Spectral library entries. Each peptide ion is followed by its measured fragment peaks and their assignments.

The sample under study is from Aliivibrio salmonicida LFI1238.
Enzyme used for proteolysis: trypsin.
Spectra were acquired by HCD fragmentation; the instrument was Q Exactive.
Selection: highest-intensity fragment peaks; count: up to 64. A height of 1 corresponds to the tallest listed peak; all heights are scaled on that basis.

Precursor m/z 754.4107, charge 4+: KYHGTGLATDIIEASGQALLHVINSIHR
213.087;0.096
213.160;0.115 "int. VI"
215.139;0.274 "int. IE-CO"
216.098;0.138 "int. GTG"
217.082;0.154 "int. TD"
227.175;0.150 "int. II"
228.134;0.184 "int. IN"
229.118;0.200 "int. DI"
240.134;0.109
243.134;0.246 "int. IE"
270.108;0.138
273.119;0.102 "int. SGQ"
300.155;0.103
312.178;0.130 "y2"
314.171;0.119 "int. IEA"
315.166;0.098 "int. INS"
330.166;0.096 "int. TDI"
344.158;0.122 "int. ASGQ"
379.201;0.119 "b7^2"
412.220;0.140
414.721;0.174 "b8^2"
457.241;0.099
465.245;0.112 "b9^2"
488.279;0.129 "y8^2"
512.292;0.108 "y4"
513.754;0.170 "b10-H2O^2"
522.759;1.000 "b10^2"
526.226;0.112
548.285;0.188
560.315;0.168
565.304;0.178
579.302;0.526 "b11^2"
626.339;0.234 "y5"
635.845;0.134 "b12^2"
636.887;0.114 "y11^2"
663.308;0.096
673.401;0.153
688.364;0.170
699.883;0.228
729.420;0.308 "y13^2"
734.350;0.198
739.423;0.464 "y6"
752.371;0.104
757.401;0.199 "b7"
772.937;0.414 "y14^2"
786.482;0.173
808.455;0.641 "y15^2"
828.436;0.137 "b8"
838.490;0.431 "y7"
863.970;0.242 "y16-H2O^2"
864.470;0.288 "y16-NH3^2"
872.977;0.720 "y16^2"
885.554;0.110
929.522;0.410 "y17^2"
975.550;0.721 "y8"
1004.482;0.187
1030.587;0.240
1044.509;0.544 "b10"
1088.634;0.384 "y9"
1157.597;0.423 "b11"
1201.719;0.173 "y10"
1272.761;0.130 "y11"
1281.505;0.200
1398.763;0.105
How sure: firm